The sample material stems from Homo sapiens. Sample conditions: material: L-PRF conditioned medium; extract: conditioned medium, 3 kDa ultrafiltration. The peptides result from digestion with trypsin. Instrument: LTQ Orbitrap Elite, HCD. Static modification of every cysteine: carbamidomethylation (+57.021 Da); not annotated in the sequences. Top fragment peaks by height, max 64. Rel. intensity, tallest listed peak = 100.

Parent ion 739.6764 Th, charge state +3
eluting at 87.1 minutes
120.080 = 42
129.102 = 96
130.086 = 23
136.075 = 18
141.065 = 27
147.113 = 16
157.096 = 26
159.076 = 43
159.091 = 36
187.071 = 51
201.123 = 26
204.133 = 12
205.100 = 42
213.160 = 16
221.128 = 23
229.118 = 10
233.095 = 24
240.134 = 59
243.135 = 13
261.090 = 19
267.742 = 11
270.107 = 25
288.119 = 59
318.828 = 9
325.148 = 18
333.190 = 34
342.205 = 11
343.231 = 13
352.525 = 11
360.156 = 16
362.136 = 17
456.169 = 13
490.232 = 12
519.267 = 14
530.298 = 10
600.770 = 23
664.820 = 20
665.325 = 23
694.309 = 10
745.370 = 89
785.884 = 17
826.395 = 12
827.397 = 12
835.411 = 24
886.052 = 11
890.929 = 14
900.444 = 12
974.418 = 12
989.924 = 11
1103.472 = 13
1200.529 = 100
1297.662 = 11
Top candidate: GETMEVIEKPENDPEWWK [99%]
Mods: none | Mass error: -1.0 ppm | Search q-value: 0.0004 | Protein match: Cytoplasmic protein NCK2 (NCK2, O43639) | Protein positions: 219-236 | Taxon: Homo sapiens | Neutral mass: 2216.007 Da | Residues the ladder does not order: G1-E2, M4-E5, I7-E8, N12-D13, P14-E15
Identified fragments: 147.11: y1 | 333.19: y2 | 519.27: y3 | 745.37: y5 | 974.42: y7 | 1103.47: y8 | 1200.53: y9 | 600.77: y9^2 | 664.82: y10^2 | 785.88: y12^2 | 835.41: y13^2 | 187.07: b2 | 288.12: b3 | 129.10: y1-18 | 130.09: y1-17 | 826.40: y13-18^2 | 890.93: y14-18^2 | 270.11: b3-18 | 159.08: a2 | 201.12: EV-28 internal | 205.10: TM-28 internal | 213.16: VI internal | 229.12: EV internal | 233.10: TM internal | 243.14: IE internal | 261.09: ME internal | 342.21: EVI internal | 360.16: MEV internal | 362.14: ETM internal | 456.17: PEND internal | 159.09: immonium W | 665.33: y10^2 M+1